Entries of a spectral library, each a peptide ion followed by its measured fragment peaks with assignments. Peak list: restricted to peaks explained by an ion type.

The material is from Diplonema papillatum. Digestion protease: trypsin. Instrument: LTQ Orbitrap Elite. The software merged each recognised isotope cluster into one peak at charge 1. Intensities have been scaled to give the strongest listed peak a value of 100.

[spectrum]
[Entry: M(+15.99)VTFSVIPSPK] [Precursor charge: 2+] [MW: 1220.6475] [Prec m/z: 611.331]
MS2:
129.103; 6 y1-H2O | 219.117; 56 a2 | 244.167; 7 y2 | 247.112; 37 b2 | 348.161; 18 b3 |
428.254; 25 y4 | 477.226; 5 b4-H2O | 541.344; 16 y5 | 602.338; 10 parent-H2O 2+ | 640.413; 6 y6 |
727.447; 16 y7 | 874.512; 34 y8 | 975.555; 100 y9 | 1074.632; 6 y10
Estimated confidence: confident